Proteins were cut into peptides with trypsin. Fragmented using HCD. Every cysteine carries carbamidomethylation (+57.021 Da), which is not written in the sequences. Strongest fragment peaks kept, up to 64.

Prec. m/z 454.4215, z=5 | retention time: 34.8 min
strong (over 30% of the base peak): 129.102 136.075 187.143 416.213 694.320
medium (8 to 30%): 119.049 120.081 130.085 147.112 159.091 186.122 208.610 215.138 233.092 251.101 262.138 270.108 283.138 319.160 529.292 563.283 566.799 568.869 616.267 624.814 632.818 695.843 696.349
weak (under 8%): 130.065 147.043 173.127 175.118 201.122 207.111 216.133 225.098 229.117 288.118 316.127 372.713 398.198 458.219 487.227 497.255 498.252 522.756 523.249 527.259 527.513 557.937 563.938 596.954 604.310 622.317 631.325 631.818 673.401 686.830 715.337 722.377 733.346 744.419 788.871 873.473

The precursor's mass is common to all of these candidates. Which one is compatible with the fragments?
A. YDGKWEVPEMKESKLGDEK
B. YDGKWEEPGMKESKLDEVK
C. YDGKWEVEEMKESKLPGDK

C. Ion types: b and y; matched: 3 for A, 2 for B and 13 for C.

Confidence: almost certain, 99%
Assignments: 129.102: y1-H2O+ | 130.085: y1-NH3+ | 136.075: immonium Y | 147.112: y1+ | 159.091: immonium W | 186.122: internal-GK | 201.122: internal-EV-CO | 208.610: y4++ | 216.133: internal-SK | 229.117: internal-EV | 251.101: a2+ | 262.138: y2+ | 270.108: internal-PGD | 316.127: internal-WE | 319.160: y3+ | 372.713: y7++ | 398.198: y4-H2O+ | 416.213: y4+ | 487.227: internal-DGKW | 497.255: y13+++ | 529.292: y5+ | 566.799: y10++ | 622.317: y11-H2O++ | 631.325: y11++ | 686.830: y12-H2O++ | 695.843: y12++ | 696.349: y12++ iso1 | 744.419: y7+ | 873.473: y8+